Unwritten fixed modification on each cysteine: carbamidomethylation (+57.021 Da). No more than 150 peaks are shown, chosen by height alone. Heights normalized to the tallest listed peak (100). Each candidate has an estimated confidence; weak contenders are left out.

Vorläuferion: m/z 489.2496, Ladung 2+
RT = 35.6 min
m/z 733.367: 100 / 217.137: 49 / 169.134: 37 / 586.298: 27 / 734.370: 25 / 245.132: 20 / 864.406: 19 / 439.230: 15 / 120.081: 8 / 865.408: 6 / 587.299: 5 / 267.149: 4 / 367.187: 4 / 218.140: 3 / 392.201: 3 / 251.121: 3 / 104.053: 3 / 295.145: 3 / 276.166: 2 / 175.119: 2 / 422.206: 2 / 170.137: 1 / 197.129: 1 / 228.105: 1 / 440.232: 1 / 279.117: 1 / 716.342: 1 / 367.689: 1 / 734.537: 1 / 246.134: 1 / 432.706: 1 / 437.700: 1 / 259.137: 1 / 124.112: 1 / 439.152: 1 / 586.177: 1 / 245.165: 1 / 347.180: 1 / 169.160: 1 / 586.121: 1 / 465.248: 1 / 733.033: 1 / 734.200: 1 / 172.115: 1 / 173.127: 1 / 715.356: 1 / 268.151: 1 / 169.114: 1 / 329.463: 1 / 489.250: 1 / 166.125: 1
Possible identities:
1. LMFFYTR [99%]
PTMs: none | Molecular formula: C48H68N10O10S | Precursor error: +0.6 ppm | Matched intensity: 86% | Backbone bonds with an ion: 6 of 6 | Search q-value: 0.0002 | From protein: Prospero homeobox protein 1 (Prox1, P48437) | Protein positions: 590-596 | Organism: Mus musculus | Observed mass: 976.485 Da
Marked peaks: imm. M = 104.053, imm. F = 120.081, y1 = 175.119, a2 = 217.137, a2 isotope = 218.140, b2 = 245.132, b2 isotope = 246.134, internal MF-CO = 251.121, y2-NH3 = 259.137, internal FF-CO = 267.149, internal FF-CO isotope = 268.151, y2 = 276.166, internal MF = 279.117, internal FF = 295.145, y5 2+ = 367.187, y5 2+ isotope = 367.689, b3 = 392.201, y3-NH3 = 422.206, y6 2+ = 432.706, y3 = 439.230, y3 isotope = 440.232, precursor 2+ = 489.250, y4 = 586.298, y4 isotope = 587.299, y5-H2O = 715.356, y5-NH3 = 716.342, y5 = 733.367, y5 isotope = 734.370, y6 = 864.406, y6 isotope = 865.408

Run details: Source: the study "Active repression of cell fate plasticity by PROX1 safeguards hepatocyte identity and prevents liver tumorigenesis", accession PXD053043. Organism: Mus musculus. Conditions of this sample: strain: C57BL/6N; extract: nuclear lysate immunoprecipitation. The protein sample was treated with trypsin for digestion. Tandem mass spectra were obtained on Orbitrap Exploris 480 by means of HCD fragmentation.